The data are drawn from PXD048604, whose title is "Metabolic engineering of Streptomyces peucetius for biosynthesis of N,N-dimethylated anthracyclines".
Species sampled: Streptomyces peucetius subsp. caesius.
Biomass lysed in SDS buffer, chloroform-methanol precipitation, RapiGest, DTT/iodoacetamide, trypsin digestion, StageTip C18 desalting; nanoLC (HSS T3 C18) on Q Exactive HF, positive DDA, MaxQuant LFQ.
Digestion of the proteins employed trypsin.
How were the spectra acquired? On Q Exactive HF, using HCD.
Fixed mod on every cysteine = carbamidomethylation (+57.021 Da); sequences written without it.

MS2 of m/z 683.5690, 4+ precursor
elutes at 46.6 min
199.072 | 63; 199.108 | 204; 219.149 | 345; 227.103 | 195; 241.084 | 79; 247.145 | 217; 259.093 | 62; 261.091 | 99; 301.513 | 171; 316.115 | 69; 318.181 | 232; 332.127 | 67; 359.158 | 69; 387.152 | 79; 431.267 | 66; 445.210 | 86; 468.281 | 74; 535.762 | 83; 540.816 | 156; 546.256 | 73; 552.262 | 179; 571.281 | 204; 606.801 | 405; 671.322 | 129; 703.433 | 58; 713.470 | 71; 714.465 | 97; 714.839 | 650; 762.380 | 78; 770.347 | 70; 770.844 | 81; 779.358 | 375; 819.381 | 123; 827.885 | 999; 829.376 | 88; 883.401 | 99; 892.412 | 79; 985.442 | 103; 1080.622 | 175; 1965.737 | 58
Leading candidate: FVALMEAGEEPESEAAMAAAEEHRR
How sure: almost certain, 99%
Elemental formula: C114H179N33O41S2 | Calculated mass: 2730.2378 Da | Matched intensity: 85% | Stretches of unproven order: F1-V2, M5-A7, G8-E9, M17-E22, H23-R25
Fragment matches: 468.28 is y3 | 535.76 is y9²⁺ | 571.28 is y10²⁺ | 606.80 is y11²⁺ | 671.32 is y12²⁺ | 714.84 is y13²⁺ | 779.36 is y14²⁺ | 827.89 is y15²⁺ | 552.26 is y15³⁺ | 892.41 is y16²⁺ | 985.44 is y18²⁺ | 247.15 is b2 | 318.18 is b3 | 431.27 is b4 | 762.38 is b7 | 770.35 is y14-H2O²⁺ | 770.84 is y14-NH3²⁺ | 819.38 is y15-NH3²⁺ | 883.40 is y16-H2O²⁺ | 219.15 is a2 | 199.11 is int(EP-CO) | 227.10 is int(EP) | 241.08 is int(EE-H2O) | 259.09 is int(EE) | 261.09 is int(ME) | 316.12 is int(GEE) | 332.13 is int(MEA) | 359.16 is int(SEAA) | 387.15 is int(EAGE) | 445.21 is int(ALME)